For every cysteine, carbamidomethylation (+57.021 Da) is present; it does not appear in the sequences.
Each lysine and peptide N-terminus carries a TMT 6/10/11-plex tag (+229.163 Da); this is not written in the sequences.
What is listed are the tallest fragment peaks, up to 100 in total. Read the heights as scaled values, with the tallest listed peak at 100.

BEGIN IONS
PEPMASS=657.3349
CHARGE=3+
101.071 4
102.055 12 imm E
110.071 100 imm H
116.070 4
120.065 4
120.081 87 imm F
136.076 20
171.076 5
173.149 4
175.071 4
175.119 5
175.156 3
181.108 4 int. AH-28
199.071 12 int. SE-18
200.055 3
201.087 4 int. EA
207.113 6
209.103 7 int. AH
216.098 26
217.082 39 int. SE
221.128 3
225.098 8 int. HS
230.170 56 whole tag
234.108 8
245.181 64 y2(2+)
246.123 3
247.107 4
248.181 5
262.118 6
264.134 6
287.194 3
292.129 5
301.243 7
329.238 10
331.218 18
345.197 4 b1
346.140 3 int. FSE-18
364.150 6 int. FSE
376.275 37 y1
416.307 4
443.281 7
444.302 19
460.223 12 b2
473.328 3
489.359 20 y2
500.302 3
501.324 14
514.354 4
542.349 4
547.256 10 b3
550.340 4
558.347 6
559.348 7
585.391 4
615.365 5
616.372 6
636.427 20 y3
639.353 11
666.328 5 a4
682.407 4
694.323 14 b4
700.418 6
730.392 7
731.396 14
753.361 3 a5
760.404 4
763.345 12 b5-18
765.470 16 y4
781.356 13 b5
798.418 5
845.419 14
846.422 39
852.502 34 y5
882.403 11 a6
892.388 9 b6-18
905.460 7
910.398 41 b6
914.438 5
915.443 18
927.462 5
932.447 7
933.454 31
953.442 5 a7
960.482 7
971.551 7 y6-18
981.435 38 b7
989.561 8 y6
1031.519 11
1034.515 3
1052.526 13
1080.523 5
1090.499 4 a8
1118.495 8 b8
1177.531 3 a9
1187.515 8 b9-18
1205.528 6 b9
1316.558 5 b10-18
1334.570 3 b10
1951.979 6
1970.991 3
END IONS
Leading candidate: DDSFSEAHSEFLK
Conf.: firm
PTMs: only the fixed ones | Error: -0.3 ppm | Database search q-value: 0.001 | Protein's organism: Homo sapiens | Precursor neutral mass: 1968.983 Da | Residues whose order the peaks leave open: none

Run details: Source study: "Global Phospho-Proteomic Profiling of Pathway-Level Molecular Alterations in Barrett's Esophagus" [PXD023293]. Sample organism: Homo sapiens. Conditions of this sample: material: esophageal biopsy; multiplexed: Barrett's esophagus, paired adjacent normal and non-Barrett's control biopsies. Digestion: trypsin. Instrument of acquisition: Q Exactive HF-X. Note that fragments of known charge are reported as if singly charged.